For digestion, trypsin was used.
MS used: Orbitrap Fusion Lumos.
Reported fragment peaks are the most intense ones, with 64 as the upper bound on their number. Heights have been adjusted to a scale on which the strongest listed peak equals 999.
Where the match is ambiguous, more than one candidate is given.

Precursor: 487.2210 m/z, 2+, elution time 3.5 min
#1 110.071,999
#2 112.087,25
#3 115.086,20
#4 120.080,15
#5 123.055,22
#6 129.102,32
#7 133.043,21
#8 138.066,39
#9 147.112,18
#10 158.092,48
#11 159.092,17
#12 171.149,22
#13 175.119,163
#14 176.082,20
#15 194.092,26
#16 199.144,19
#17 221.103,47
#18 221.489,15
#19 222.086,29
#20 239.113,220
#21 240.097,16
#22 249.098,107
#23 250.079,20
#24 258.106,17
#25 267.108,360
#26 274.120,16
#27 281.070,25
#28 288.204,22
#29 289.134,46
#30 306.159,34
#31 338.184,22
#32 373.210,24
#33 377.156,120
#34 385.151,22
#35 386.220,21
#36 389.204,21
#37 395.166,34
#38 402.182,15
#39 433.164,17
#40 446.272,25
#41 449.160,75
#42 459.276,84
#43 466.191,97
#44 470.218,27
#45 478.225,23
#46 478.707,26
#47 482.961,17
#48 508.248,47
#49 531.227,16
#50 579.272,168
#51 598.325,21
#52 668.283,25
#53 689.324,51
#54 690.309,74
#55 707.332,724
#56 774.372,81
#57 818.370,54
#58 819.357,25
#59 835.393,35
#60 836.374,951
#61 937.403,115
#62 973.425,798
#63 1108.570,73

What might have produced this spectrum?
HEQIC[Carbamidomethyl]MR 99%

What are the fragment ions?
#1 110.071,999 Imm-H
#2 112.087,25 Imm-R-NH3
#3 115.086,20 unassigned
#4 120.080,15 unassigned
#5 123.055,22 unassigned
#6 129.102,32 unassigned
#7 133.043,21 Imm-C(cam)
#8 138.066,39 unassigned
#9 147.112,18 unassigned
#10 158.092,48 y1-NH3
#11 159.092,17 unassigned
#12 171.149,22 unassigned
#13 175.119,163 y1
#14 176.082,20 unassigned
#15 194.092,26 unassigned
#16 199.144,19 unassigned
#17 221.103,47 unassigned
#18 221.489,15 unassigned
#19 222.086,29 unassigned
#20 239.113,220 a2
#21 240.097,16 EQ-H2O internal
#22 249.098,107 b2-H2O
#23 250.079,20 unassigned
#24 258.106,17 EQ internal
#25 267.108,360 b2
#26 274.120,16 IC[Carbamidomethyl] internal
#27 281.070,25 unassigned
#28 288.204,22 unassigned
#29 289.134,46 y2-NH3
#30 306.159,34 y2
#31 338.184,22 unassigned
#32 373.210,24 unassigned
#33 377.156,120 b3-H2O
#34 385.151,22 unassigned
#35 386.220,21 unassigned
#36 389.204,21 unassigned
#37 395.166,34 b3
#38 402.182,15 QIC[Carbamidomethyl] internal
#39 433.164,17 unassigned
#40 446.272,25 unassigned
#41 449.160,75 y3-NH3
#42 459.276,84 unassigned
#43 466.191,97 y3
#44 470.218,27 unassigned
#45 478.225,23 unassigned
#46 478.707,26 precursor-NH3(2+)
#47 482.961,17 unassigned
#48 508.248,47 b4
#49 531.227,16 unassigned
#50 579.272,168 y4
#51 598.325,21 unassigned
#52 668.283,25 b5
#53 689.324,51 unassigned
#54 690.309,74 y5-NH3
#55 707.332,724 y5
#56 774.372,81 unassigned
#57 818.370,54 y6-H2O
#58 819.357,25 unassigned
#59 835.393,35 unassigned
#60 836.374,951 y6
#61 937.403,115 unassigned
#62 973.425,798 unassigned
#63 1108.570,73 unassigned

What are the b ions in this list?
b2, b3, b4 and b5.

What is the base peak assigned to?
m/z 110.071: Imm-H, the immonium ion of histidine.

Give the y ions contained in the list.
y1, y2, y3, y4, y5 and y6.